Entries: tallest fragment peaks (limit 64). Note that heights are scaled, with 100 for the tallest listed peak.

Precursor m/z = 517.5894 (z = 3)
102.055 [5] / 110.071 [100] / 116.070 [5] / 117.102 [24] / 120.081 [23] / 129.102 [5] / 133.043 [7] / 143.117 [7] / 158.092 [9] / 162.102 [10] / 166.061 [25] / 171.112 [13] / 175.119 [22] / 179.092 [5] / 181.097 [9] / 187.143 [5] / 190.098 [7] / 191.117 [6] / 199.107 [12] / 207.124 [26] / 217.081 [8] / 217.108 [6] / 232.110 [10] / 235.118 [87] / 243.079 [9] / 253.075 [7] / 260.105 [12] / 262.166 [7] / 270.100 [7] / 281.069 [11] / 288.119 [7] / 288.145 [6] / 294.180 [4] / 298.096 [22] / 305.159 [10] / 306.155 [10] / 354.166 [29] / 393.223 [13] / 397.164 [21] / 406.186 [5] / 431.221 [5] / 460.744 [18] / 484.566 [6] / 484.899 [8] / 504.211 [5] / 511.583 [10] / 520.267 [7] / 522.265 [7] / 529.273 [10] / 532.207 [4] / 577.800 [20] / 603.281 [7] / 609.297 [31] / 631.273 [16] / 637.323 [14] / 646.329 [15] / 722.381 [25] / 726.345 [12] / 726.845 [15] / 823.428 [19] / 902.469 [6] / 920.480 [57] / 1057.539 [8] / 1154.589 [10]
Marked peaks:
110.071 → Imm-H
235.118 → HP internal
920.480 → y_8
609.297 → y_5
207.124 → HP-CO internal
722.381 → y_6
120.081 → Imm-F
175.119 → y_1
298.096 → C(cam)H internal
397.164 → b_3
577.800 → y_10++
823.428 → y_7
460.744 → y_8++
631.273 → b_5
646.329 → y_11++
726.845 → y_12++ isotope
637.323 → y_11-H2O++
393.223 → y_3
171.112 → PT-CO internal
726.345 → y_12++
199.107 → PT internal
260.105 → b_2
305.159 → y_2-NH3
511.583 → precursor-H2O+++
1154.589 → y_10
232.110 → a_2
529.273 → y_9++
181.097 → PT-H2O internal
158.092 → y_1-NH3
1057.539 → y_9
484.899 → y_12+++ isotope
217.081 → SE internal
270.100 → C(cam)H-CO internal
603.281 → a_5
520.267 → y_9-H2O++
133.043 → Imm-C(cam)
522.265 → y_4
288.119 → SEA internal
484.566 → y_12+++
902.469 → y_8-H2O
431.221 → y_11+++
406.186 → b_7-H2O++
102.055 → Imm-E
532.207 → C(cam)HPH internal
Sequence: VC(cam)HPHPTLSEAFR
Confidence in the match: high, 99%
PTMs: carbamidomethylation on C2
Share of listed intensity explained: 80%
Bond coverage: 11 of 12
Species: Brugia malayi
Measured neutral mass: 1549.746 Da

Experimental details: The sample under study is from Brugia malayi. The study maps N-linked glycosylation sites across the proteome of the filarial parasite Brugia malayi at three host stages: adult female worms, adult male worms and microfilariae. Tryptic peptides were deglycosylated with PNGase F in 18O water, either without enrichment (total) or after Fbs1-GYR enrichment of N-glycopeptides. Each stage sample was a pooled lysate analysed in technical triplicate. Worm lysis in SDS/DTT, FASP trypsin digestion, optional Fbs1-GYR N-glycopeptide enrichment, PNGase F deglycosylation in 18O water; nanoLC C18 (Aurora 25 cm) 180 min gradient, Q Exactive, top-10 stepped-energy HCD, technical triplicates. Experimental condition: material: whole worms; time: adult male; treatment: PNGase F deglycosylation in 18O water; extract: total tryptic peptides (no enrichment). Digest: trypsin. The peptides were measured on Q Exactive.